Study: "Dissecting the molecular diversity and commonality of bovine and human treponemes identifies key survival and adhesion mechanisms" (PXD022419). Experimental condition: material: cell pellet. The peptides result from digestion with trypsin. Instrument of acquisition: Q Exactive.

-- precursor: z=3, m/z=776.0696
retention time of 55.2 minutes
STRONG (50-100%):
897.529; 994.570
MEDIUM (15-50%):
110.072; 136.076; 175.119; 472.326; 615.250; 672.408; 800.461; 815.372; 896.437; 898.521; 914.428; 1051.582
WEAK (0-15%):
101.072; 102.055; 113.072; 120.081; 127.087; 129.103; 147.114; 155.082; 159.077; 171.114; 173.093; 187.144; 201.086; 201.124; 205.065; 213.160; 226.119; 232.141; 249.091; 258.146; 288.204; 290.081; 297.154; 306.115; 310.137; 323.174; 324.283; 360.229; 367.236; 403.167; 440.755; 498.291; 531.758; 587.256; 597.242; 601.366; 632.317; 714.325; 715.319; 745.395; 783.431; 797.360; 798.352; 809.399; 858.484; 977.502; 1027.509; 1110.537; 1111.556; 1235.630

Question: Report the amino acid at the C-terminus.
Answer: Residue: arginine (R).

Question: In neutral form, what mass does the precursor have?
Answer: 2325.187 Da, obtained as 3 × (m/z − 1.00728).

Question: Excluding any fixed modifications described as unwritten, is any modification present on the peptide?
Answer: Yes. Modification(s): oxidation on M12.

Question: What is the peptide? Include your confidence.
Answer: DAYGAHVTVITM[Oxidation]GPPQAEAILR
Confidence in the match: 99%

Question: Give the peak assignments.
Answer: {"y9+": 994.57, "y8+": 897.53, "y10+": 1051.58, "y6+": 672.41, "immonium Y": 136.08, "b9-H2O+": 896.44, "b9+": 914.43, "b8+": 815.37, "b6+": 615.25, "y7+": 800.46, "y4+": 472.33, "y1+": 175.12, "immonium H": 110.07, "b7+": 714.33, "int GP": 155.08, "int VI": 213.16, "b8-H2O+": 797.36, "int GP-CO": 127.09, "int VT": 201.12, "a2+": 159.08, "b10+": 1027.51, "int TM[Oxidation]GP": 403.17, "b11-H2O+": 1110.54, "y7-NH3+": 783.43, "b6-H2O+": 597.24, "int TM[Oxidation]": 249.09, "int PQ": 226.12, "y5+": 601.37, "int M[Oxidation]G": 205.07, "int AE-CO": 173.09, "immonium E": 102.06, "int PPQ": 323.17, "a6+": 587.26, "immonium Q": 101.07, "int TM[Oxidation]G": 306.12, "int PQA": 297.15, "y2+": 288.20, "y8-NH3++": 440.76, "int AE": 201.09}

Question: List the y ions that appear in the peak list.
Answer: y1, y2, y4, y5, y6, y7, y8, y9 and y10.

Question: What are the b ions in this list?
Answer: b6, b7, b8, b9 and b10.

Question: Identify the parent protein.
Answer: Electron transfer flavoprotein subunit beta (etfB, A0A0B7GYW9, Treponema phagedenis), residues 50 to 71.